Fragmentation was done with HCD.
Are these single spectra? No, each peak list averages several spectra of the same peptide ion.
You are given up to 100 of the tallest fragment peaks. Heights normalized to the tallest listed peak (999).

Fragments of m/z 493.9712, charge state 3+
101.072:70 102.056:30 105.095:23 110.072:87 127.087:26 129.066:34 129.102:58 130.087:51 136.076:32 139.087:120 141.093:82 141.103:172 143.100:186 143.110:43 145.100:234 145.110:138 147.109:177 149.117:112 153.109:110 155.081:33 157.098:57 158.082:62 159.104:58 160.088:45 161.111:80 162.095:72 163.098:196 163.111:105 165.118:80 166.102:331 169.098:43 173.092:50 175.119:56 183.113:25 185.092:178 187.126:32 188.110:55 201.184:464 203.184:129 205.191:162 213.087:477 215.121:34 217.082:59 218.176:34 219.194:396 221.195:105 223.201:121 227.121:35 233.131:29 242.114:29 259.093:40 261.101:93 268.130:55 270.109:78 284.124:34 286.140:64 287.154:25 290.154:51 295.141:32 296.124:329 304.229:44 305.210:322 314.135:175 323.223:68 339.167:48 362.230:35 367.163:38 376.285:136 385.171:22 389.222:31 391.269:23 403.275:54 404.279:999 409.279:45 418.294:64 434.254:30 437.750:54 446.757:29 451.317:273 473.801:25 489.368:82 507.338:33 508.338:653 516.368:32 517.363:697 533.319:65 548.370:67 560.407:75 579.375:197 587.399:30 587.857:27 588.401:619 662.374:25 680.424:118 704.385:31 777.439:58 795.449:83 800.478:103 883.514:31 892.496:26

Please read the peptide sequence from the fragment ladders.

The precursor at m/z 493.9712 with charge 3+ has a neutral mass of 1478.892 Da.

y ions in order from the C-terminus, measured from water plus a proton (19.018):
y1 451.317: +432.299 = K(+304.21)
y2 508.338: +57.021 = G
y3 579.375: +71.037 = A
y4 680.424: +101.049 = T
y5 795.449: +115.025 = D
y6 892.496: +97.047 = P
From the final y ion to the whole peptide (MH+): 587.40 = a stretch that the mass alone does not identify

b series, reading in from the N-terminus, initial value a proton (1.007):
b1 404.279: +403.272 = V with the terminal +304.21
b2 517.363: +113.084 = L/I
b3 588.401: +71.038 = A
b5 800.478: +212.077 = perhaps D + P (order unknown)

Spectrum assigned to [iTRAQ8plex]-VLAPDTAGK[iTRAQ8plex] (calc. 1478.892 Da). The mass differences alone cannot distinguish L from I.

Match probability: 99%
Ions assigned: 284.124: int(APD), 296.124: int(PDT-H2O), 305.210: tag ion, 314.135: int(PDT), 376.285: a1, 385.171: int(APDT), 389.222: y5-H2O++, 404.279: b1, 437.750: y6-H2O++, 446.757: y6++, 451.317: y1, 489.368: a2, 508.338: y2, 517.363: b2, 560.407: a3, 579.375: y3, 588.401: b3, 680.424: y4, 777.439: y5-H2O, 795.449: y5, 800.478: b5, 883.514: b6-H2O, 892.496: y6